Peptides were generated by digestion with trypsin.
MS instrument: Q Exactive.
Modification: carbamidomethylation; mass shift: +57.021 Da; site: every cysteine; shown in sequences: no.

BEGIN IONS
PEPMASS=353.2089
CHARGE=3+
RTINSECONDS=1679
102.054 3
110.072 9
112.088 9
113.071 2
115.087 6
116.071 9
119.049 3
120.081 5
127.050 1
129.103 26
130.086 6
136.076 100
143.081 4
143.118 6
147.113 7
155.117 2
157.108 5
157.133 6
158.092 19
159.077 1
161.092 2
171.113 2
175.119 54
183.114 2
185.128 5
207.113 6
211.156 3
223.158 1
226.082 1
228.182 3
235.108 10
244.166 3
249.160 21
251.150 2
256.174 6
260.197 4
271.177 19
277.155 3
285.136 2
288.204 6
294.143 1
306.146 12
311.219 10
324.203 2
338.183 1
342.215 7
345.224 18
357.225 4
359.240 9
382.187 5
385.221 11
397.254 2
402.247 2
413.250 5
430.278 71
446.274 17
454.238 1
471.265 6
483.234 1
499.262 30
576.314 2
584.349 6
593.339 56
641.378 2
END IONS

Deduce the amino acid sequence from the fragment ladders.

The precursor is at m/z 353.2089, its charge is 3+, and its neutral mass is 1056.605 Da.

The y-ion series, read from the C-terminus, with a start of 19.018 (water plus a proton):
y1 175.119: +156.101 = R
y2 288.204: +113.085 = L/I
y3 345.224: +57.020 = G
y4 446.274: +101.050 = T
Subtracting the last y ion from MH+: 611.34 = a gap, left open

b ions, from the N-terminus, starting at a proton (1.007):
b2 256.174: +255.167 = maybe R + V; order not shown
b3 385.221: +129.047 = E
b4 499.262: +114.041 = N

The complement of y 446.274 lies 113.08 from b 499.262: L/I

These steps get as far as <255.167>ENLTGLR, leaving the gaps open. Leu and Ile weigh the same, so both are written L.

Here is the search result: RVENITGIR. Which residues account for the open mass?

255.167: RV, 255.170 by calculation
The peptide's calculated mass is 1056.604 Da.

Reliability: 99%
Peak annotations: 175.119 y1; 499.262 b4; 158.092 y1-17; 271.177 y2-17; 345.224 y3; 446.274 y4; 385.221 b3; 112.088 imm. R-17; 288.204 y2; 471.265 a4; 256.174 b2; 120.081 b2-17^2; 157.108 y1-18; 357.225 a3; 228.182 a2; 102.054 imm. E